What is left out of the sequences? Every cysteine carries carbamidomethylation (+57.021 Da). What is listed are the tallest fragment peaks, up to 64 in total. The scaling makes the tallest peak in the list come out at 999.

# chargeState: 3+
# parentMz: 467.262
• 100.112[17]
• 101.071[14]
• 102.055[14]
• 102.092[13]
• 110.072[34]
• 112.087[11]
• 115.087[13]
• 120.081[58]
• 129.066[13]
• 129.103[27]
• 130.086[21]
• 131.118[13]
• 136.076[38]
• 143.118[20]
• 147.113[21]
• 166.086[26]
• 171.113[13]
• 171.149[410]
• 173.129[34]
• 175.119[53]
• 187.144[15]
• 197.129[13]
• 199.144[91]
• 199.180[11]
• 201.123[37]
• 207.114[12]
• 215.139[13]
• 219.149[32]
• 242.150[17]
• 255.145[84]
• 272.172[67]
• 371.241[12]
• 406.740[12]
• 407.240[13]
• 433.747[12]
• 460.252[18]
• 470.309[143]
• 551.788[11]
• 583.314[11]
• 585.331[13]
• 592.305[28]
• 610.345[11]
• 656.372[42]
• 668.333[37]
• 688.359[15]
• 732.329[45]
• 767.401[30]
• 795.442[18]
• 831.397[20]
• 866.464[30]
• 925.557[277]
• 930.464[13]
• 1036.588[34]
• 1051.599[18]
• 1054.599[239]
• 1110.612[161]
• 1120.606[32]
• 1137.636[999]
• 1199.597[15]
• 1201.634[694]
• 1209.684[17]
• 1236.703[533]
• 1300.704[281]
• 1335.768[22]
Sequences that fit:
#1 VVM(ox)ELRADVVPR 0.99
Molecular formula: C60H106N18O18S; Intensity explained: 79%; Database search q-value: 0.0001; Organism: Danio rerio; Precursor neutral mass: 1398.764 Da
Annotated peaks:
175.119: y1
272.172: y2
371.241: y3
470.309: y4
585.331: y5
656.372: y6
406.740: y7++
925.557: y8
1054.599: y9
1201.634: y10
1300.704: y11
199.144: b2
930.464: b8
255.145: y2-NH3
795.442: y7-NH3
1036.588: y9-H2O
1137.636: y10-CH4SO
1236.703: y11-CH4SO
171.149: a2
197.129: VP internal
102.055: imm E
112.087: imm R-NH3

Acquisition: Sample organism: Danio rerio. The sample: material: larval heads. The digestion used trypsin. MS used: Q Exactive. These are deconvoluted peaks, so an ion of higher charge, the precursor included, can appear at its 1+ m/z.